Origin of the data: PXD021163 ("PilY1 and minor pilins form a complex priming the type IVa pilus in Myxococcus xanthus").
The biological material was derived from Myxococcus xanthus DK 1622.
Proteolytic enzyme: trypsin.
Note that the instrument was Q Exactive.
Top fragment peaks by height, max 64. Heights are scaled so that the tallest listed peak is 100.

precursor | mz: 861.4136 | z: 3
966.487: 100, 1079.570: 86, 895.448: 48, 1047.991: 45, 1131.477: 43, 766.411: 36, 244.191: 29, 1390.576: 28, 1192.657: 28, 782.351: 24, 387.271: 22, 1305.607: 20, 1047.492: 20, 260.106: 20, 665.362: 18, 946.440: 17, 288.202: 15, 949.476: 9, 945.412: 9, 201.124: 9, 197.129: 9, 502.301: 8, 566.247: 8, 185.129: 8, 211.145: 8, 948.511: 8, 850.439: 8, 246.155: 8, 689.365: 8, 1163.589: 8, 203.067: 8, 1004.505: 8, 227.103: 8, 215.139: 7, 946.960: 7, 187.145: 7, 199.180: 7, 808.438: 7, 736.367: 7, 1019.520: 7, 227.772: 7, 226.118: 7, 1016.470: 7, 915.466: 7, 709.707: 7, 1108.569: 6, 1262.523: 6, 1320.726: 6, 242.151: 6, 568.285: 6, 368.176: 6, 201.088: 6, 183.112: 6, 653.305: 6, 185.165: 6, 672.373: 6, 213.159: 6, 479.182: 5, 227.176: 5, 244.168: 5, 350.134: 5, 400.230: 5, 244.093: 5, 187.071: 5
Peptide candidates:
1. MVHN(deam)GIEYADMQLLAETYDVLR: strong, 95%
Monoisotopic mass: 2581.2193 Da
Precursor error: -0.1 ppm
Matched intensity: 62%
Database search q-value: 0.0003
Precursor neutral mass: 2581.219 Da
Explained peaks:
185.129: internal LA
185.165: internal VL-CO
187.071: internal AD
199.180: internal LL-CO
201.088: internal AE
213.159: internal VL
227.176: internal LL
242.151: internal QL
260.106: internal MQ
288.202: y2
350.134: internal YAD
368.176: b3
387.271: y3
502.301: y4
566.247: b10++
653.305: b6
665.362: y5
766.411: y6
782.351: b7
895.448: y7
945.412: b8
966.487: y8
1079.570: y9
1131.477: b10
1192.657: y10
1262.523: b11
1320.726: y11
1390.576: b12